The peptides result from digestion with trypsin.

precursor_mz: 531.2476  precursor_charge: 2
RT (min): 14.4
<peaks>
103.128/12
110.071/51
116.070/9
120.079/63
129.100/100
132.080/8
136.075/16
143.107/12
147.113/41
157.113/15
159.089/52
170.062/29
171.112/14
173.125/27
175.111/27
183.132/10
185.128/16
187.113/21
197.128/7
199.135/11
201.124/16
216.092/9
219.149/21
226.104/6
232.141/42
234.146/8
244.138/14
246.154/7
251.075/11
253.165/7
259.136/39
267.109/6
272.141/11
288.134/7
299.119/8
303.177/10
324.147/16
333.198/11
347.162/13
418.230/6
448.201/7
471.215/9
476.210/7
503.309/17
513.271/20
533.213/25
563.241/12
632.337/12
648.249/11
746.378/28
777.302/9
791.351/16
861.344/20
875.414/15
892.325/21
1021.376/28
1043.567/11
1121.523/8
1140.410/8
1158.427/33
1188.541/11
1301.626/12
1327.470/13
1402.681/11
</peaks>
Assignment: WENALDDAK
Conf.: 98%
Runners-up: none close
Theoretical neutral mass: 1060.4825 Da
Error: -1.8 ppm
Intensity explained: 17%
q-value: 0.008
Precursor neutral mass: 1060.481 Da
Residues the ladder does not order: A4-L5, D6-A8
Fragment annotation:
159.09 → imm W
147.11 → y1+
746.38 → y7+
201.12 → y2-NH3+
875.41 → y8+
632.34 → y6+
272.14 → y5-H2O++
216.09 → y4-NH3++
448.20 → y4+
288.13 → a2+